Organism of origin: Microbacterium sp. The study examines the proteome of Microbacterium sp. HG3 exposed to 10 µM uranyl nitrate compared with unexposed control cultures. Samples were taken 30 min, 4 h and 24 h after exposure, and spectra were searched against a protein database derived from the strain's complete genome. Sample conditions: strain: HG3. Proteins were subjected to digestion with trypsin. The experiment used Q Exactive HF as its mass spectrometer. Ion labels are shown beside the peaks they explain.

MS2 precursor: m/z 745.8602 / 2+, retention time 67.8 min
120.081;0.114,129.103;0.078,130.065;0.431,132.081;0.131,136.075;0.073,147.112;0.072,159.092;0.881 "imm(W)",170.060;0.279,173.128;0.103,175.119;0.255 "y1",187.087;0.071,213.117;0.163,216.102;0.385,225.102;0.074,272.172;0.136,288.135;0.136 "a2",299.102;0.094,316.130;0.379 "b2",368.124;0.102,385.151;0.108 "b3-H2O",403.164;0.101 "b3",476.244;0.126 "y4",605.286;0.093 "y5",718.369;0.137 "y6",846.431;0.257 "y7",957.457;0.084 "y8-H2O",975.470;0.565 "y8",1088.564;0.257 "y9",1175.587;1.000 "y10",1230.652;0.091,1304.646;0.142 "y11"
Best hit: WESIEQIEETAR
Confidence in the match: 99%
Next best: none found
PTMs: none; Chemical formula: C64H99N17O24; Calculated mass: 1489.7049 Da; Error: +0.6 ppm; Explained intensity: 65%; Cleavages seen: 9 of 11; Residues the ladder does not order: E9-A11